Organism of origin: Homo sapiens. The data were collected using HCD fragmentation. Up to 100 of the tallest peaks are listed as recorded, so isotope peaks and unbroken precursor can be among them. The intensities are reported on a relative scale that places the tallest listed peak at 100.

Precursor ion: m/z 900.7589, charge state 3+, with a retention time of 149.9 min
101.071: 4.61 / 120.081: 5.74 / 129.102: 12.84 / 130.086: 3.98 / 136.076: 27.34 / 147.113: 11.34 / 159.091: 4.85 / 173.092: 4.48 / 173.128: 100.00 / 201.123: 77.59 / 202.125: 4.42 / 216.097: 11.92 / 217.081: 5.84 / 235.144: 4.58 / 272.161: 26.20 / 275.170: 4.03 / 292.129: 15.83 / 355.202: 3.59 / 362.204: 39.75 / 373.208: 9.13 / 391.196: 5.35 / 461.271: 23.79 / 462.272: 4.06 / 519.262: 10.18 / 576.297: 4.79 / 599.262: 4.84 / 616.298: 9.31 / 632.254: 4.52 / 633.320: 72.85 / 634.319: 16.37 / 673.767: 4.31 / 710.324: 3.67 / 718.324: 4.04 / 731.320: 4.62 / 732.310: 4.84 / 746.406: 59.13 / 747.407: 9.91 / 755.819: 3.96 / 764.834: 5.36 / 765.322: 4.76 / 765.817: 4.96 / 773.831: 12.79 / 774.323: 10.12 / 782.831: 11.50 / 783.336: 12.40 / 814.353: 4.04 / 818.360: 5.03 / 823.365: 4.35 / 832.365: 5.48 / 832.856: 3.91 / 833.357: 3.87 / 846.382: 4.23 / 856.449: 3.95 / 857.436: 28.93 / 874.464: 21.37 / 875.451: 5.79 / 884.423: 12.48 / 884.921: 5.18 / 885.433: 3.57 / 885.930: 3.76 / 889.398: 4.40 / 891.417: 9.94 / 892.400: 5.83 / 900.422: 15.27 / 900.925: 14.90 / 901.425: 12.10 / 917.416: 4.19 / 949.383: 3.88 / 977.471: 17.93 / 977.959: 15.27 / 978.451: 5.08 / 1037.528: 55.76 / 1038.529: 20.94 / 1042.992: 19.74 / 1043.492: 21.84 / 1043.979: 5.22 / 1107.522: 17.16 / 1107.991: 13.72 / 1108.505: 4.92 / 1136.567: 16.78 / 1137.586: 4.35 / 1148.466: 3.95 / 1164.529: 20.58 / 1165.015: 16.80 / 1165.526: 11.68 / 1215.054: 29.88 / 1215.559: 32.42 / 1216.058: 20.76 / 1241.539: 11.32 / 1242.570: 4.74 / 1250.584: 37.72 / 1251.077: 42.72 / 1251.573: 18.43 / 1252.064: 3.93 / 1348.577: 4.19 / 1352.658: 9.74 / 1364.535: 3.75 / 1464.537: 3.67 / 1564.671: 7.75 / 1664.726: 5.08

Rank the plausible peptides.
* SLATNEMWRSGDSEVYQLGDVSQK [99%]

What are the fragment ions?
173.128 (a2), 201.123 (b2), 633.320 (y6), 746.406 (y7), 1037.528 (y9), 1251.077 (y22++ isotope), 362.204 (y3), 1250.584 (y22++), 1215.559 (y21++ isotope), 1215.054 (y21++), 857.436 (y8-NH3), 136.076 (Imm-Y), 272.161 (b3), 461.271 (y4), 1043.492 (y18++ isotope), 874.464 (y8), 1038.529 (y9 isotope), 1216.058 (y21++ 2nd isotope), 1164.529 (y20++), 1042.992 (y18++), 1251.573 (y22++ 2nd isotope), 977.471 (y17++), 1107.522 (y19++), 634.319 (y6 isotope), 292.129 (internal-YQ), 129.102 (y1-H2O), 773.831 (b14-H2O++), 884.423 (y16++), 783.336 (b14++ isotope), 216.097 (internal-TN), 782.831 (b14++), 147.113 (y1), 519.262 (y9++), 747.407 (y7 isotope), 1352.658 (y12), 616.298 (b6), 373.208 (b4), 1564.671 (b14), 217.081 (internal-SE), 832.365 (b15++), 391.196 (internal-VYQ), 884.921 (y16++ isotope), 159.091 (Imm-W), 599.262 (b6-NH3), 576.297 (y5), 101.071 (Imm-Q), 173.092 (y3-NH3++), 202.125 (b2 isotope), 823.365 (b15-H2O++), 1348.577 (b12), 462.272 (y4 isotope), 718.324 (b13++), 275.170 (y2), 130.086 (y1-NH3), 856.449 (y8-H2O), 1252.064 (y22++ 3rd isotope), 355.202 (b4-H2O)

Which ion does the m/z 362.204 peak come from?
m/z 362.204 is assigned as y3, that is, the last 3 residues (SQK), charge 1+.

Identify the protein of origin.
Single-stranded DNA-binding protein, mitochondrial (SSBP1, Q04837), residues 58 to 81.

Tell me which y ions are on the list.
y1, y2, y3, y4, y5, y6, y7, y8, y9, y12, y16, y17, y18, y19, y20, y21 and y22.